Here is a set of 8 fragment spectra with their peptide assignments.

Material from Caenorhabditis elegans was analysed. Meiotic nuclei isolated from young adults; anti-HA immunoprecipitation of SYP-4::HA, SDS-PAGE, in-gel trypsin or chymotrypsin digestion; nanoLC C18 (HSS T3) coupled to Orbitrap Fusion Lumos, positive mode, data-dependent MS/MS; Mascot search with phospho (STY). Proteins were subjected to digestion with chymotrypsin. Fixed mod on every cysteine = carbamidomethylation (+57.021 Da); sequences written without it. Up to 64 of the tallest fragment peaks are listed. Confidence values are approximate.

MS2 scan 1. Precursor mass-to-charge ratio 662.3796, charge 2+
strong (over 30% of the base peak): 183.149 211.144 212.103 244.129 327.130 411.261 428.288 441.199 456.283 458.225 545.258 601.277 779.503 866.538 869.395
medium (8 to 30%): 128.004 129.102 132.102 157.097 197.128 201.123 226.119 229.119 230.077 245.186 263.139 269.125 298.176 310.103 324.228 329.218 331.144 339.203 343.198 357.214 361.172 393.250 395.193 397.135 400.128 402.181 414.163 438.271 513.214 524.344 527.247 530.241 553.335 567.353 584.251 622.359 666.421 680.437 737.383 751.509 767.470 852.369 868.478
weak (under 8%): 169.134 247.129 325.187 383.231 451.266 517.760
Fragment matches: {"y1": 132.10, "y2": 247.13, "y3": 361.17, "y4": 458.23, "y5": 545.26, "y8": 868.48, "b2": 244.13, "b3": 357.21, "b4": 456.28, "b5": 553.34, "b6": 666.42, "b7": 779.50, "b8": 866.54, "y2-18": 229.12, "y4-17": 441.20, "y5-18": 527.25, "b2-18": 226.12, "b3-18": 339.20, "b4-18": 438.27, "a3": 329.22, "a4": 428.29, "a7": 751.51, "internal LSP": 298.18, "internal PIL": 324.23, "internal PND": 327.13, "internal PILS": 411.26, "internal SPND": 414.16, "internal PILSPN": 622.36}
Sequence: KDIVPILSPNDL (prob. 0.99)
Matched intensity: 55%
Bonds covered: 10 of 11
Neutral mass: 1322.745 Da

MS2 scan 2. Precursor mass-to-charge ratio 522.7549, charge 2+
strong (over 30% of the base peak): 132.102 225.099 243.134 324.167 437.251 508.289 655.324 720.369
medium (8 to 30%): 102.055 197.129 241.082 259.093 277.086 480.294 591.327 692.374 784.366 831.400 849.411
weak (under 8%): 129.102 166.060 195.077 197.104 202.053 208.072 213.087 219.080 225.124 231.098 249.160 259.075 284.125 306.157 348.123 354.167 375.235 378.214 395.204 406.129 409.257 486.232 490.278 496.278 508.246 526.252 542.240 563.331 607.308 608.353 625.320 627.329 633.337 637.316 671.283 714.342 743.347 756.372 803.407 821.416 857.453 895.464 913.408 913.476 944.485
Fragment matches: {"y1": 132.10, "b2": 225.10, "b3": 324.17, "b4": 437.25, "b5": 508.29, "b6": 655.32, "b7": 784.37, "b8": 913.41, "y2-18": 243.13, "b3-18": 306.16, "b5-18": 490.28, "b6-64": 591.33, "b6-18": 637.32, "b7-64": 720.37, "b8-64": 849.41, "a2": 197.10, "a4": 409.26, "a5": 480.29, "a6": 627.33, "a7": 756.37, "internal AM[+15.9949]": 219.08, "internal EE-28": 231.10, "internal EE-18": 241.08, "internal M[+15.9949]E-18": 259.08, "internal EE": 259.09, "internal M[+15.9949]E": 277.09, "internal AM[+15.9949]E": 348.12, "internal M[+15.9949]EE": 406.13, "immonium E": 102.06}
Sequence: SHVIAM[+15.9949]EEL (prob. 0.99)
Matched intensity: 81%
Bonds covered: 7 of 8
Neutral mass: 1043.495 Da

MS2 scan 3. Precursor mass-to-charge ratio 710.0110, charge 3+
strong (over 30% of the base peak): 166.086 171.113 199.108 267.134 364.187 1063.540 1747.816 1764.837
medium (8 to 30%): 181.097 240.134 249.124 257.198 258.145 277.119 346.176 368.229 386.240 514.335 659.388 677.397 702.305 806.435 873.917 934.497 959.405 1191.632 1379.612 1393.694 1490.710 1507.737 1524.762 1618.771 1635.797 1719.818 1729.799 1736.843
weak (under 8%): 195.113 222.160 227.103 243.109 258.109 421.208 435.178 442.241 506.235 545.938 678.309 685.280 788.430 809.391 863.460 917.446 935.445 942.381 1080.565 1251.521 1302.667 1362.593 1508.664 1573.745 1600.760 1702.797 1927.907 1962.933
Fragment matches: {"y1": 166.09, "y2": 267.13, "y3": 364.19, "b2": 257.20, "b3": 386.24, "b4": 514.34, "b5": 677.40, "b6": 806.44, "b7": 863.46, "b8": 934.50, "b9": 1063.54, "b10": 1191.63, "b12": 1393.69, "b13": 1507.74, "b14": 1635.80, "b15": 1764.84, "b17": 1962.93, "y2-18": 249.12, "y3-18": 346.18, "b3-18": 368.23, "b5-18": 659.39, "b6-18": 788.43, "b13-17": 1490.71, "b14-17": 1618.77, "b14-18^2": 809.39, "b15-17": 1747.82, "b15-18^2": 873.92, "a15": 1736.84, "internal PT-28": 171.11, "internal PT-18": 181.10, "internal PT": 199.11, "internal EP": 227.10, "internal KE-18": 240.13, "internal NQ": 243.11, "internal QE": 258.11, "internal KE": 258.15, "internal EKY": 421.21}
Sequence: KKEKYEGAEKSDNQEPTF (prob. 0.99)
Matched intensity: 81%
Bonds covered: 15 of 17
Neutral mass: 2127.011 Da

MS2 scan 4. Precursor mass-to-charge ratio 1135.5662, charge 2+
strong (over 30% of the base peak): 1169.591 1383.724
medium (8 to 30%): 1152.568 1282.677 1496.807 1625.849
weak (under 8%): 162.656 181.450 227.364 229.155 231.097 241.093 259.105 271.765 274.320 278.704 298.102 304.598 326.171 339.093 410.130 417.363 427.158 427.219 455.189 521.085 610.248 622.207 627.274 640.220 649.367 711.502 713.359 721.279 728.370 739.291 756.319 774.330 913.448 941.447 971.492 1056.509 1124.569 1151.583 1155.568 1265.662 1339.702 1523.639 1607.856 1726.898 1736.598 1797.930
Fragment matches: {"y2": 229.16, "y6": 728.37, "y9": 971.49, "y11": 1169.59, "y12": 1282.68, "y13": 1383.72, "y14": 1496.81, "y15": 1625.85, "y16": 1726.90, "y17": 1797.93, "b8": 774.33, "y3-17": 326.17, "y11-18": 1151.58, "y11-17": 1152.57, "b5-18": 455.19, "b7-18": 627.27, "b8-18": 756.32, "internal TE": 231.10, "internal NGS-18": 241.09, "internal NGS": 259.11}
Sequence: VDNGSATEITLPTGSVRDNNPL (prob. 0.90)
Matched intensity: 74%
Bonds covered: 10 of 21
Neutral mass: 2269.118 Da

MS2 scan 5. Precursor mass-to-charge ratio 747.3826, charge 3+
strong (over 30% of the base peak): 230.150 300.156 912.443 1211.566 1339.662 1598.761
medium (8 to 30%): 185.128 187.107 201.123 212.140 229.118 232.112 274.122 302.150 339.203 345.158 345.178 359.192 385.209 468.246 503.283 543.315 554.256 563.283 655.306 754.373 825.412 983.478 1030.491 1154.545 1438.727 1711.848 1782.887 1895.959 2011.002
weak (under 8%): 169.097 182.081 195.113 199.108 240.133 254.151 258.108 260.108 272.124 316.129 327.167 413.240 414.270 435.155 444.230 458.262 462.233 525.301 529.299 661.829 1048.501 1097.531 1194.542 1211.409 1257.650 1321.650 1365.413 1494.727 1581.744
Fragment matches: {"y1": 182.08, "y4": 554.26, "y5": 655.31, "y6": 754.37, "y7": 825.41, "y8": 912.44, "y9": 983.48, "y10": 1097.53, "y11": 1154.55, "y12": 1211.57, "y13": 1339.66, "y14": 1438.73, "y15": 1598.76, "y16": 1711.85, "y17": 1782.89, "y18": 1895.96, "y19": 2011.00, "b2": 230.15, "b3": 345.18, "b4": 458.26, "b5": 529.30, "y12-17": 1194.54, "y13-18": 1321.65, "y15-17": 1581.74, "b2-18": 212.14, "b3-18": 327.17, "internal LA": 185.13, "internal VT": 201.12, "internal DL": 229.12, "internal CV-28": 232.11, "internal CV": 260.11, "internal IC": 274.12, "internal DLA": 300.16, "internal AIC": 345.16, "internal SAVT": 359.19, "internal DLAI": 413.24, "internal AICV": 444.23}
Sequence: TKDLAICVKGGNASAVTRTDY (prob. 0.99)
Matched intensity: 75%
Bonds covered: 17 of 20
Neutral mass: 2239.126 Da

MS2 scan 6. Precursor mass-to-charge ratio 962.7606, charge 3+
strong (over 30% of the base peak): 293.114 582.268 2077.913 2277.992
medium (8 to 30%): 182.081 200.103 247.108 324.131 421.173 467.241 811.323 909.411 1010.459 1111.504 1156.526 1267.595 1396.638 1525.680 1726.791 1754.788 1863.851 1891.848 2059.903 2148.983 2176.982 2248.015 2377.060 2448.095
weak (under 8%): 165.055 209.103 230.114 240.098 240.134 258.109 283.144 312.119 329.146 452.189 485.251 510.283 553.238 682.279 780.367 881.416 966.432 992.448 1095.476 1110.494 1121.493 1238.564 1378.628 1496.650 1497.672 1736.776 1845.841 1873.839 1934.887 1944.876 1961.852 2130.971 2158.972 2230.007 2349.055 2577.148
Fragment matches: {"y1": 182.08, "b3": 467.24, "b4": 582.27, "b6": 780.37, "b7": 909.41, "b8": 1010.46, "b10": 1267.60, "b11": 1396.64, "b12": 1525.68, "b15": 1754.79, "b16": 1891.85, "b18": 2077.91, "b19": 2176.98, "b20": 2248.02, "b21": 2377.06, "b22": 2448.10, "y2-18": 293.11, "y3-18": 421.17, "y20-18^2": 1095.48, "b8-18": 992.45, "b9-18": 1121.49, "b11-18": 1378.63, "b15-18": 1736.78, "b16-18": 1873.84, "b17-18": 1944.88, "b18-18": 2059.90, "b19-18": 2158.97, "b20-18": 2230.01, "a2": 283.14, "a7": 881.42, "a15": 1726.79, "a16": 1863.85, "a19": 2148.98, "a21": 2349.06, "internal AQ": 200.10, "internal AH": 209.10, "internal TGA": 230.11, "internal QE-18": 240.10, "internal QE": 258.11, "internal HAD": 324.13, "internal EAQ": 329.15}
Sequence: FYRDPTETEKEETGAHADVAEAQEY (prob. 0.99)
Matched intensity: 78%
Bonds covered: 16 of 24
Neutral mass: 2885.260 Da

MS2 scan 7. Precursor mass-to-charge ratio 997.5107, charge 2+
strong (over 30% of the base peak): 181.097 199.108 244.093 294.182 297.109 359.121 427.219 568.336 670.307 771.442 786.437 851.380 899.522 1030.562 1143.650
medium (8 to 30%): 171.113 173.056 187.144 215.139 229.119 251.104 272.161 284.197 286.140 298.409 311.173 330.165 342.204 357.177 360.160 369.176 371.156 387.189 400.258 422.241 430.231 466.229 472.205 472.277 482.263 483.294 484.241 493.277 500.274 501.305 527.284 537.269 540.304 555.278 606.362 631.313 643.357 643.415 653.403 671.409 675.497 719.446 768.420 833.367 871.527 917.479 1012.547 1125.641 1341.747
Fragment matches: {"y2": 297.11, "y8": 851.38, "b4": 400.26, "b5": 501.31, "b7": 671.41, "b8": 786.44, "b9": 899.52, "b10": 1030.56, "b11": 1143.65, "b13": 1341.75, "y8-18": 833.37, "b2-17": 199.11, "b5-18": 483.29, "b7-18": 653.40, "b8-18": 768.42, "b10-18": 1012.55, "b11-18": 1125.64, "a7": 643.42, "a9": 871.53, "internal DGA": 244.09, "internal SAL": 272.16, "internal GLD": 286.14, "internal TLD": 330.17, "internal LDI": 342.20, "internal LDGA": 357.18, "internal DGAD": 359.12, "internal DIM": 360.16, "internal TGLD": 387.19, "internal PTLD": 427.22, "internal PTLDG": 484.24, "internal PTLDGA": 555.28}
Sequence: KSALTGLDIMIPTLDGADY (prob. 0.99)
Matched intensity: 56%
Bonds covered: 9 of 18
Neutral mass: 1993.007 Da

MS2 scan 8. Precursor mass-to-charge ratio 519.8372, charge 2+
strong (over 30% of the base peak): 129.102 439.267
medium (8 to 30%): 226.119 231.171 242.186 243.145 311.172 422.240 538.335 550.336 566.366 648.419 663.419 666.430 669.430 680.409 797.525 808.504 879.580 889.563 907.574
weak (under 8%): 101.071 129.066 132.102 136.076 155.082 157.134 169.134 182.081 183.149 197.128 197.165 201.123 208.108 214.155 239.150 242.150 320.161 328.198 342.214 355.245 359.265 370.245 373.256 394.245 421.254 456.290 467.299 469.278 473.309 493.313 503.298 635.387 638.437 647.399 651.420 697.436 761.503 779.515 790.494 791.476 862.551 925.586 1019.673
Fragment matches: {"y1": 132.10, "y2": 231.17, "y3": 359.27, "y4": 473.31, "y6": 669.43, "y7": 797.53, "b2": 129.07, "b3": 242.15, "b4": 370.25, "b5": 467.30, "b6": 566.37, "b7": 680.41, "b8": 808.50, "b9": 907.57, "b8-18": 790.49, "b8-17": 791.48, "b9-18": 889.56, "a2": 101.07, "a3": 214.16, "a9": 879.58, "internal PVN": 311.17, "internal VNK": 342.21, "internal KPVN": 439.27, "internal PVNKV": 538.34}
Sequence: GAIKPVNKVL (prob. 0.99)
Matched intensity: 46%
Bonds covered: 8 of 9
Neutral mass: 1037.660 Da